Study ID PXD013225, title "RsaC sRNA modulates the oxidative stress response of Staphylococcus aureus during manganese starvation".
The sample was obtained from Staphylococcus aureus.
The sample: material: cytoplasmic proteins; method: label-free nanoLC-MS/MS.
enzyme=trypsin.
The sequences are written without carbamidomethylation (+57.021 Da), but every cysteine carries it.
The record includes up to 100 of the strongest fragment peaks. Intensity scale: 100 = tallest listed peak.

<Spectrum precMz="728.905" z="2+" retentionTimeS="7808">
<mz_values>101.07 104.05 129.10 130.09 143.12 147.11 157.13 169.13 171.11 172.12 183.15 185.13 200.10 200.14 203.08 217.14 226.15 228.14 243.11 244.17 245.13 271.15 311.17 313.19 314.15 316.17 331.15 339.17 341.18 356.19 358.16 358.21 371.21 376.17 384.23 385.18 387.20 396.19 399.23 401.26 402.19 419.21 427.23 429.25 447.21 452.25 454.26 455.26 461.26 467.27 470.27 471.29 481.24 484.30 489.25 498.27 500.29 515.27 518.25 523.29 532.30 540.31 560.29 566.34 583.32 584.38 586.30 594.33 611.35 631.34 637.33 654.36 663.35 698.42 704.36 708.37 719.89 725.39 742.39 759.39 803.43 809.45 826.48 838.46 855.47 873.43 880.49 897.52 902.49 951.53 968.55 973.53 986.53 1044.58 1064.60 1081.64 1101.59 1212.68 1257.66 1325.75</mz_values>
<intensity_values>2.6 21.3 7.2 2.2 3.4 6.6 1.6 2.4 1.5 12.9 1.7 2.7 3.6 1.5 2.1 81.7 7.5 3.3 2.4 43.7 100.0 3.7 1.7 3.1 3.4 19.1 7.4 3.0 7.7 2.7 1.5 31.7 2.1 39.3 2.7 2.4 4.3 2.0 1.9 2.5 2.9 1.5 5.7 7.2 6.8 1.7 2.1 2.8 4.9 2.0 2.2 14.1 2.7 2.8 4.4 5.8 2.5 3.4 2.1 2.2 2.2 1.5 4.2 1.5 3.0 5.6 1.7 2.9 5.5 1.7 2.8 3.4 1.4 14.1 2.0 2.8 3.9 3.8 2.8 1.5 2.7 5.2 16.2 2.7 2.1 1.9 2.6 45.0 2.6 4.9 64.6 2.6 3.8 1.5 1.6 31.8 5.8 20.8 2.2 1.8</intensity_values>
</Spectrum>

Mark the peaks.
147.11  y(1)
244.17  y(2)
358.21  y(3)
471.29  y(4)
584.38  y(5)
698.42  y(6)
826.48  y(7)
897.52  y(8)
968.55  y(9)
1081.64  y(10)
1212.68  y(11)
245.13  b(2)
376.17  b(3)
489.25  b(4)
560.29  b(5)
631.34  b(6)
759.39  b(7)
873.43  b(8)
129.10  y(1)-H2O
130.09  y(1)-NH3
226.15  y(2)-H2O
341.18  y(3)-NH3
454.26  y(4)-NH3
809.45  y(7)-NH3
880.49  y(8)-NH3
951.53  y(9)-NH3
1064.60  y(10)-NH3
358.16  b(3)-H2O
217.14  a(2)
461.26  a(4)
532.30  a(5)
157.13  internal LA-CO
185.13  internal LA
200.10  internal AQ
200.14  internal NI-CO
228.14  internal NI
243.11  internal QN
314.15  internal AQN
316.17  internal MLA
356.19  internal QNI
385.18  internal AAQN
387.20  internal MLAA
427.23  internal AQNI
429.25  internal LMLA
455.26  internal NILN
101.07  immonium Q
104.05  immonium M

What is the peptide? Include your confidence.
MLMLAAQNILNPK - 99%

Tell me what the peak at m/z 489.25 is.
The signal at m/z 489.25 is annotated b(4): the first 4 residues (MLML), charge 1+.

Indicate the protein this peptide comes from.
DNA-directed RNA polymerase subunit beta' (rpoC, P0C1T4), residues 471 to 483; it is shared, with other genes numbering 2.

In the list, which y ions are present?
y1, y2, y3, y4, y5, y6, y7, y8, y9, y10 and y11.

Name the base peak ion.
The ion at m/z 245.13 is b(2), corresponding to the first 2 residues (ML), charge 1+.